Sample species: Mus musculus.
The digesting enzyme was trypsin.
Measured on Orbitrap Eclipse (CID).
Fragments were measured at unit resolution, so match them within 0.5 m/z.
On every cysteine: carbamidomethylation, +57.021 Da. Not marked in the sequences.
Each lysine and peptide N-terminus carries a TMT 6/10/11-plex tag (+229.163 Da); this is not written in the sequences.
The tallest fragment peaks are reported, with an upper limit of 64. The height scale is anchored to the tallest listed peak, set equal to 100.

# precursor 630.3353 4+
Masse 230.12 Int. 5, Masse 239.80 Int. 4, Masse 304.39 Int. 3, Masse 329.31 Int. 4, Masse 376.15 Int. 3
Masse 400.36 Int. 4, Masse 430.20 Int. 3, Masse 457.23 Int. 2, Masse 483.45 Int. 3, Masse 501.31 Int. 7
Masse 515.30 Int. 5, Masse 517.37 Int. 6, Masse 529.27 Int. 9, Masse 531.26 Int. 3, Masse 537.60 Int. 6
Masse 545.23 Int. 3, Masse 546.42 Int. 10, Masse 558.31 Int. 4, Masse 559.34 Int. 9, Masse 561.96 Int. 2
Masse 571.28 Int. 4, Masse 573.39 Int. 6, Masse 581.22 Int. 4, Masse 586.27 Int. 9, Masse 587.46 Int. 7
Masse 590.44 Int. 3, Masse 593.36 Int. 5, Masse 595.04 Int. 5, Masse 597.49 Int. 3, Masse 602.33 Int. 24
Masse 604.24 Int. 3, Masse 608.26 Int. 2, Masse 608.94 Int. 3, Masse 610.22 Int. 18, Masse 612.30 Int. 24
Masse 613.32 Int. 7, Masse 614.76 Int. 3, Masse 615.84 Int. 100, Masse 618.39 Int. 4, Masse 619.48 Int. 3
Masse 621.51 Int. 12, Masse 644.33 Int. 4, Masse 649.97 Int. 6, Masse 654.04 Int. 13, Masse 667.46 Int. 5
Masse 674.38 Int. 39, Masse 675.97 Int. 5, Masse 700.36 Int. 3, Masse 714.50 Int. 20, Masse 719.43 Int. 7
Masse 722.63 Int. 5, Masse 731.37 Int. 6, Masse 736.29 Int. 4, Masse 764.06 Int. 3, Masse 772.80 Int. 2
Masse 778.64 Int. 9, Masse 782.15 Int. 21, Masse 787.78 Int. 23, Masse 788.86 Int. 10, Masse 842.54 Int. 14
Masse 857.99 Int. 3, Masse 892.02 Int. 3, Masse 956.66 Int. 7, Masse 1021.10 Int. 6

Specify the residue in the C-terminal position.
It is arginine (R).

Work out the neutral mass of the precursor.
2517.312 Da; that is (m/z − 1.00728) times 4.

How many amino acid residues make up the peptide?
Its length is 18 residues.

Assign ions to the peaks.
ion	m/z
y(5)	736.29
y(8)++ +QQV	546.42
y(10)++ +LE	667.46
y(11)++ +Q	731.37
y(14)+++ +LNR	615.84
y(15)+++ +D	654.04
b(2) +SL	430.20
b(3) +E	559.34
b(4) +D	674.38
b(7)++ +LNR	529.27
b(9)++ +QL	649.97
b(10)++ +E	714.50
b(11)++ +Q	778.64
b(12)++ +Q	842.54
b(13)++ +V	892.02
b(14)++ +E	956.66
b(15)++ +E	1021.10
b(17)+++ +FR	782.15
a(3)	531.26

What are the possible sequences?
SLEDLNRQLEQQVEEFRR 0.99

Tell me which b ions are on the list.
b2, b3, b4, b7, b9, b10, b11, b12, b13, b14, b15 and b17.